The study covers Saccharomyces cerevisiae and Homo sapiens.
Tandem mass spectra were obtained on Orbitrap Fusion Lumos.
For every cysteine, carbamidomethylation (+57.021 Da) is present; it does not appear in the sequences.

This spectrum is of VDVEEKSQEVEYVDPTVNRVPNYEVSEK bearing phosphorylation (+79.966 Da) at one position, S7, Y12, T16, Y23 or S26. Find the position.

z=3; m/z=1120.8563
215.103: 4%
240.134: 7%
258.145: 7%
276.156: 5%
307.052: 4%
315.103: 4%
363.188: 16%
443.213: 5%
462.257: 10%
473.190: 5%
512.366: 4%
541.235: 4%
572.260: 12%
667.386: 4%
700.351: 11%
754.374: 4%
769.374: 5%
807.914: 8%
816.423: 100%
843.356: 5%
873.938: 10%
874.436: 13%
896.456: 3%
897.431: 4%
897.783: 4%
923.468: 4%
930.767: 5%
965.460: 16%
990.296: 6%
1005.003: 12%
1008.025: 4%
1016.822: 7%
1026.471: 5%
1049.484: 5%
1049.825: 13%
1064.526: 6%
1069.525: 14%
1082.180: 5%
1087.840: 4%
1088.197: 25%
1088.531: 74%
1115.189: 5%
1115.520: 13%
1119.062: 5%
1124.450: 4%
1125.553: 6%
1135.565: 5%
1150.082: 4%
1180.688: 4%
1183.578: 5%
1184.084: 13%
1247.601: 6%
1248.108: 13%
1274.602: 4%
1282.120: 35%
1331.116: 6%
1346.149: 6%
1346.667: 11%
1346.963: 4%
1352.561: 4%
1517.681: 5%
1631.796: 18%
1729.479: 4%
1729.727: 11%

So it is S7: VDVEEKS[Phospho]QEVEYVDPTVNRVPNYEVSEK. The ions y17^2 at 1005.003, y18^2 at 1069.525 and y21^2 at 1247.601 fit S7 and not Y12. Putting the modification on S7 matches y14^2 at 816.423, y17^2 at 1005.003 and y18^2 at 1069.525; putting it on T16 does not. A modification at S7 accounts for y14^2 at 816.423, y17^2 at 1005.003 and y18^2 at 1069.525, whereas one at Y23 does not.

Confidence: 99%
Identified fragments:
y2	276.156
y3	363.188
y4	462.257
y8	965.460
y9	1064.526
y14^2	816.423
y15^2	873.938
y16^2	923.468
y17^2	1005.003
y18^2	1069.525
y19^2	1119.062
y20^2	1183.578
y21^2	1247.601
y22^2	1331.116
y26^3	1049.484
y27^3	1087.840
b2	215.103
b4	443.213
b5	572.260
b6	700.351
b9	1124.450
b11	1352.561
b14	1729.727
y2-H2O	258.145
y14-NH3^2	807.914
y22-H3PO4^2	1282.120
b7-H3PO4	769.374
b8-H3PO4	897.431
b9-H3PO4	1026.471
b10-H3PO4	1125.553
parent-H3PO4^3	1088.197
parent-NH3^3	1115.189
int DVEE	473.190
int PTVNRV	667.386
y15^2 M+1	874.436
y26^3 M+1	1049.825
parent-H3PO4^3 M+1	1088.531
parent-NH3^3 M+1	1115.520
y20^2 M+1	1184.084
y21^2 M+1	1248.108